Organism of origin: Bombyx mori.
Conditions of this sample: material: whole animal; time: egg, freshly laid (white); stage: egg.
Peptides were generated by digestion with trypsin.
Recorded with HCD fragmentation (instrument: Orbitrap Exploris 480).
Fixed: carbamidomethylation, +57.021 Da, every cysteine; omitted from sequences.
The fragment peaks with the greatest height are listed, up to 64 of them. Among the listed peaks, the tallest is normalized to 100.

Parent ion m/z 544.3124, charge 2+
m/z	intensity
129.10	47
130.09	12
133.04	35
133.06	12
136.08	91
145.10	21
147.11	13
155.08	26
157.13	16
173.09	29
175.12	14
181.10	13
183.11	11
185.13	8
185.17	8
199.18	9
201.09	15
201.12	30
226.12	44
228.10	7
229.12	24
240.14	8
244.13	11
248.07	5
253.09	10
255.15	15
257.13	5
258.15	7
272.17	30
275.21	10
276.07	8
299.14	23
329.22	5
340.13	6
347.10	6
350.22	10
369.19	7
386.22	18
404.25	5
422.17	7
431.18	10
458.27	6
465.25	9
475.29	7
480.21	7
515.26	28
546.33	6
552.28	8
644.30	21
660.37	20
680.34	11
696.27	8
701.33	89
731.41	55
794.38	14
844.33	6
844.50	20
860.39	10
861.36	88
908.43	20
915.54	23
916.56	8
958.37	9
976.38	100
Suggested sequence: ATAIANAAEKK (confident)
Theoretical neutral mass: 1086.6033 Da | Cleavages seen: 9 of 10 | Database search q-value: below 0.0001 | Stretches of unproven order: A1-T2
Annotated peaks: [(147.11, "y1"), (275.21, "y2"), (404.25, "y3"), (475.29, "y4"), (546.33, "y5"), (660.37, "y6"), (731.41, "y7"), (844.50, "y8"), (915.54, "y9"), (458.27, "y9^2"), (173.09, "b2"), (244.13, "b3"), (129.10, "y1-H2O"), (130.09, "y1-NH3"), (155.08, "b2-H2O"), (226.12, "b3-H2O"), (145.10, "a2"), (257.13, "int. ANA")]
Looks chimeric with: IDCGEENPR, charge 2, m/z 545.24; its peaks: y1 175.12, b2 229.12, y2 272.17, y3 386.22, y4 515.26, y5 644.30, y6 701.33, y7 861.36, y8 976.38